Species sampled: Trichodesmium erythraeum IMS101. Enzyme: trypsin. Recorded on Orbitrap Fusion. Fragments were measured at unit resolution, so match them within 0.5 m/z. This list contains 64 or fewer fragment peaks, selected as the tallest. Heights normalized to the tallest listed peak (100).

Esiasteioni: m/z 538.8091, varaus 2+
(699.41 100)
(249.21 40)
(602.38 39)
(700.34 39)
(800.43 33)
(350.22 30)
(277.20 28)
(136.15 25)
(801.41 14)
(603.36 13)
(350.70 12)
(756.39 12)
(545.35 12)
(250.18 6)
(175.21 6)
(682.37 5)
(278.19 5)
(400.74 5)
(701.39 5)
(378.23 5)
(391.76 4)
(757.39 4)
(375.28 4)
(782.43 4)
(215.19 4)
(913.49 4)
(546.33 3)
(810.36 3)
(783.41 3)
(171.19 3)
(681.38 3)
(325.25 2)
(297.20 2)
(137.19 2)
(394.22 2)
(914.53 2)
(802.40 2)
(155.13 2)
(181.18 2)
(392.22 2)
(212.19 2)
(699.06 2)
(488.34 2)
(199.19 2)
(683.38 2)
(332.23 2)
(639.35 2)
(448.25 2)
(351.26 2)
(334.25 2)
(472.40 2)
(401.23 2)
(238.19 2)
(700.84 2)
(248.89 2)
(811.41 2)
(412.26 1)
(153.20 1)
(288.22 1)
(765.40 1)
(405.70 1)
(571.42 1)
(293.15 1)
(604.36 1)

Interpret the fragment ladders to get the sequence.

At charge 2+, a precursor m/z of 538.8091 gives a neutral mass of 1075.604 Da.

y ions, from the C-terminus, starting at water plus a proton (19.018):
y1 175.21: +156.19 = R
y2 288.22: +113.01 = L/I
y3 375.28: +87.06 = S
y5 545.35: +170.07 = perhaps A + V, or G + L/I (order unknown)
y6 602.38: +57.03 = G
y7 699.41: +97.03 = P
y8 800.43: +101.02 = T
y9 913.49: +113.06 = L/I
Spacing between the final y ion and MH+: 163.12 = Y

b-ion series, N-terminus onward, starting at 1.007 (a proton):
b2 277.20: +276.19 = perhaps E + F, or E + M(+15.99), or L/I + Y (order unknown)
b3 378.23: +101.03 = T

From these steps alone: YLTPG{170.07}SLR. L stands for leucine or isoleucine, which have the same mass.

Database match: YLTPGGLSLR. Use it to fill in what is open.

Gap 170.07 -> GL (170.106)
Its calculated mass is 1075.603 Da, and the precursor gives 1075.604.

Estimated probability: 0.99
Annotated peaks: 699.41 [y7], 249.21 [a2], 602.38 [y6], 700.34 [y7 iso1], 800.43 [y8], 350.22 [a3], 277.20 [b2], 801.41 [y8 iso1], 603.36 [y6 iso1], 350.70 [y7²⁺], 545.35 [y5], 175.21 [y1], 682.37 [y7-NH3], 400.74 [y8²⁺], 378.23 [b3], 375.28 [y3], 782.43 [y8-H2O], 913.49 [y9], 546.33 [y5 iso1], 681.38 [y7-H2O], 914.53 [y9 iso1], 683.38 [y7-NH3 iso1], 288.22 [y2]